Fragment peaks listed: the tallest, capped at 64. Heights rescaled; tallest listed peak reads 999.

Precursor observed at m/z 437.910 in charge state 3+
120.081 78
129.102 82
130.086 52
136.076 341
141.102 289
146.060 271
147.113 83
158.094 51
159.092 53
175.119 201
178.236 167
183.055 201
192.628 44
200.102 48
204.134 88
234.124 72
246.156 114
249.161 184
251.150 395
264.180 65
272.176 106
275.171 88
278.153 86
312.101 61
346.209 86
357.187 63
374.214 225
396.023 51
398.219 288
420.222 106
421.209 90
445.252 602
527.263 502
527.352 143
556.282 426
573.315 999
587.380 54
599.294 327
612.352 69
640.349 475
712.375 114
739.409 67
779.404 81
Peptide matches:
1) LHFELVQAQAR, 99%
Modifications: none
Formula: C59H94N18O16
Intensity explained: 58%
Cleavages seen: 9 of 10
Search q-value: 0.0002
Order taken from the database: L1-H2
Annotation:
120.081,immonium F
158.094,y1-NH3
175.119,y1
200.102,int(QA)
246.156,y2
251.150,b2
357.187,y3-NH3
374.214,y3
398.219,b3
445.252,y4
527.263,b4
556.282,y5-NH3
573.315,y5
612.352,a5
640.349,b5
739.409,b6

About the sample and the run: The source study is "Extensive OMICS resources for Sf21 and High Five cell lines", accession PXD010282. Species in the dataset: Spodoptera frugiperda and Trichoplusia ni. Sample conditions: strain: High Five; material: cells; extract: tryptic peptides, high pH reversed-phase prefractionated; method: MaxQuant Andromeda peak list, HCD FTMS. Protein cleavage by trypsin. Multiply charged fragments may be listed at their singly charged m/z, since the data were charge-deconvoluted.